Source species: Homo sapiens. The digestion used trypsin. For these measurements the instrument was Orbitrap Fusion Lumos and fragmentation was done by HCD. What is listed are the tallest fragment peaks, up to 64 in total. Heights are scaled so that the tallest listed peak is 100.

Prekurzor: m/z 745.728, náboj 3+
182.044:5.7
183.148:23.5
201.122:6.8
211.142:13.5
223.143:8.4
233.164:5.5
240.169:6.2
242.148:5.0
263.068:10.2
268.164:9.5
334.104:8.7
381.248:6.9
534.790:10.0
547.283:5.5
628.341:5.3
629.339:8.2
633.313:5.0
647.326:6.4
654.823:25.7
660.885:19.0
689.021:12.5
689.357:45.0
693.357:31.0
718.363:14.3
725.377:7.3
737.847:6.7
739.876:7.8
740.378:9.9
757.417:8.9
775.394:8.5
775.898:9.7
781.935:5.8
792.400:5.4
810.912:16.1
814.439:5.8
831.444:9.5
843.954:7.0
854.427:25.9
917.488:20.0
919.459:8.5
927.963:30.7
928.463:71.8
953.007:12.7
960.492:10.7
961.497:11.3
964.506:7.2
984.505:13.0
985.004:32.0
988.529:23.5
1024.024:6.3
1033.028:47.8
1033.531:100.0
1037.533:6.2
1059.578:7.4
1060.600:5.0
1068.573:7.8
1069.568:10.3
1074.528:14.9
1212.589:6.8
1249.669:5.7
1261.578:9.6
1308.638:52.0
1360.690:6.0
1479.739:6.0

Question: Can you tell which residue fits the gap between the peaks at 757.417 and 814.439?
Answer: Between the peaks lies a gap of 57.022, matching glycine (G), for which the residue mass is 57.021.

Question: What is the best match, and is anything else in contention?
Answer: (+57.02)-IPIFSAAGLPHNEIAAQIC(+57.02)R - 0.85

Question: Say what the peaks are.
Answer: 647.326: y5 | 718.363: y6 | 831.444: y7 | 960.492: y8 | 1074.528: y9 | 1308.638: y11 | 654.823: y11^2 | 739.876: y13^2 | 775.394: y14^2 | 810.912: y15^2 | 854.427: y16^2 | 927.963: y17^2 | 984.505: y18^2 | 1033.028: y19^2 | 689.021: y19^3 | 268.164: b2 | 381.248: b3 | 757.417: b7 | 814.439: b8 | 1024.024: y19-18^2 | 629.339: b12-18^2 | 240.169: a2 | 242.148: internal-AGL | 740.378: y13^2 13C | 775.898: y14^2 13C | 961.497: y8 13C | 1033.531: y19^2 13C